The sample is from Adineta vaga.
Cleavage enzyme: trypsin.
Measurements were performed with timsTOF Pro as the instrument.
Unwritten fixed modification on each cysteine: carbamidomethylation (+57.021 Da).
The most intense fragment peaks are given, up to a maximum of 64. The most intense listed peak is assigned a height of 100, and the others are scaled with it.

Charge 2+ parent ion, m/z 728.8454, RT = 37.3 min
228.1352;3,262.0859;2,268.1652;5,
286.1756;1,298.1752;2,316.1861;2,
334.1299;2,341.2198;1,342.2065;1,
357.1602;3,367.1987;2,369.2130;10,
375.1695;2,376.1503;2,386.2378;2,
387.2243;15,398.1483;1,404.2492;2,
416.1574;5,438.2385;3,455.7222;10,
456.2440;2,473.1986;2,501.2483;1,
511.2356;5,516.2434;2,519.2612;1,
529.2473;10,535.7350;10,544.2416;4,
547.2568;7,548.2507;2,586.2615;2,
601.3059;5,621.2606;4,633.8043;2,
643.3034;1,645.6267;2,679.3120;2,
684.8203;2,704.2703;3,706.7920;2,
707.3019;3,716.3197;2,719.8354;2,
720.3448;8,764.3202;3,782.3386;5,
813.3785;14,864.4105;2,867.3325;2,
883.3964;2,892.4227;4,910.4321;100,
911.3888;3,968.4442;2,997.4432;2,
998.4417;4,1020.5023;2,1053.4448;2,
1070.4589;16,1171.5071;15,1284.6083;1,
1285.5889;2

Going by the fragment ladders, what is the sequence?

With m/z 728.8454 and charge 2+, the precursor has a neutral mass of 1455.676 Da.

Reading from the C-terminal end, the y series starts at water plus a proton (19.018):
y(n) 367.1987: +348.1809 = a gap that this step does not resolve
y(n) 438.2385: +71.0398 = A
y(n) 601.3059: +163.0674 = Y
y(n) 716.3197: +115.0138 = D
y(n) 813.3785: +97.0588 = P
y(n) 910.4321: +97.0536 = P
y(n) 1070.4589: +160.0268 = C(+57.02)
y(n) 1171.5071: +101.0482 = T
y(n) 1284.6083: +113.1012 = L/I
Beyond the last y ion, up to the whole peptide (MH+): 172.08 = a gap that fits A + T (order open)

b ladder (N-terminus first), start = proton (1.007):
b(n) 286.1756: +285.1683 = a gap that this step does not resolve
b(n) 387.2243: +101.0487 = T
b(n) 547.2568: +160.0325 = C(+57.02)

Sequence with mass gaps: (172.08 Da)LTCPPDYA(348.1809 Da). Each L may be isoleucine.

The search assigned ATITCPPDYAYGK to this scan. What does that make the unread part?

The gap of 172.08 is AT, calculated 172.085.
The gap of 348.1809 is YGK, calculated 348.180.
Calculated mass 1455.670 Da; observed 1455.676 Da.

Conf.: very strong
Assigned peaks: internal-TC at 262.0859, b3-H2O at 268.1652, b3 at 286.1756, internal-TIT-H2O at 298.1752, internal-TIT at 316.1861, internal-ITC-H2O at 357.1602, y3 at 367.1987, b4-H2O at 369.2130, internal-ITC at 375.1695, internal-PDY at 376.1503, b4 at 387.2243, y4 at 438.2385, y8^2 at 455.7222, a5 at 519.2612, b5-H2O at 529.2473, y9^2 at 535.7350, internal-PPDYA at 544.2416, b5 at 547.2568, y10^2 at 586.2615, y5 at 601.3059, y11-H2O^2 at 633.8043, y12-NH3^2 at 684.8203, internal-PPDYAY at 707.3019, y6 at 716.3197, p-H2O^2 at 719.8354, y7 at 813.3785, y8-H2O at 892.4227, y8 at 910.4321, y9-NH3 at 1053.4448, y9 at 1070.4589, y10 at 1171.5071, y11 at 1284.6083